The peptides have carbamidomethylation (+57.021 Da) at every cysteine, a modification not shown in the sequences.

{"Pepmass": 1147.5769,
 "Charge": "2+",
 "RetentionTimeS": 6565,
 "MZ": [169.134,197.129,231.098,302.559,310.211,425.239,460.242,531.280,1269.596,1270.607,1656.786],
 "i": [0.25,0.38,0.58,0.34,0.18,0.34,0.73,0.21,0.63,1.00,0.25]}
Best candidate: TEVPVLDGTLPYYSDLAPSEK
Confidence: possible, 60%
Other contenders: none of these - possible, 40%
Precursor neutral mass: 2293.139 Da
Interpreted peaks:
460.242  y4
531.280  y5
1269.596  y11
231.098  b2
169.134  int(VP-CO)
197.129  int(VP)
310.211  int(PVL)
425.239  int(EVPV)

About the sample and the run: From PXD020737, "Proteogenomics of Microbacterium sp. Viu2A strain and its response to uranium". The sample was prepared from Microbacterium sp. Digestion protease: trypsin. The mass spectrometer used for acquisition was Q Exactive HF.